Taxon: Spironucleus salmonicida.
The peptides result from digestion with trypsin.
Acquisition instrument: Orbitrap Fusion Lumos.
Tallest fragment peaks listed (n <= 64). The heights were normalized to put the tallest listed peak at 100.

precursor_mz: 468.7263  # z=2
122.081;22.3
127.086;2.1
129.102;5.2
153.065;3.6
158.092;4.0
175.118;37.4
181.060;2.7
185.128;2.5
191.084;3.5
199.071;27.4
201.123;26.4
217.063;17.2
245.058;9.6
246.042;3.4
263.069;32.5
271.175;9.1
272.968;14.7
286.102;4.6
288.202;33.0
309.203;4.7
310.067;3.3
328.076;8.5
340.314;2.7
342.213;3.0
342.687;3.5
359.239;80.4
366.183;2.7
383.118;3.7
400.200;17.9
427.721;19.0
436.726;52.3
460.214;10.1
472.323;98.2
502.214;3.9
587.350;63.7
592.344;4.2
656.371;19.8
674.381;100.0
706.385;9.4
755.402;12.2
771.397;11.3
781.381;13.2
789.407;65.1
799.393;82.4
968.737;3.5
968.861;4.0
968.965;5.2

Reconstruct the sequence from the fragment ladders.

The precursor's neutral mass is 935.438 Da, given m/z 468.7263 and charge 2+.

y series, C-terminal residue first, counted from water plus a proton (19.018):
y1 175.118: +156.100 = R
y2 288.202: +113.084 = L/I
y3 359.239: +71.037 = A
y4 472.323: +113.084 = L/I
y5 587.350: +115.027 = D
y6 674.381: +87.031 = S
y7 789.407: +115.026 = D
From the final y ion to the full peptide (MH+): 147.04 = M(+15.99)

The match is the peptide M(ox)DSDLALR. Its calculated mass is 935.438 Da. Caveat: nothing in these steps tells L from I.

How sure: 99%
Assignments: 674.381 y6 | 472.323 y4 | 359.239 y3 | 789.407 y7 | 587.350 y5 | 436.726 parent-CH4SO²⁺ | 175.118 y1 | 288.202 y2 | 263.069 b2 | 199.071 b2-CH4SO | 656.371 y6-H2O | 771.397 y7-H2O | 460.214 parent-NH3²⁺ | 245.058 b2-H2O | 271.175 y2-NH3 | 286.102 b3-CH4SO | 158.092 y1-NH3 | 342.213 y3-NH3 | 185.128 int(LA)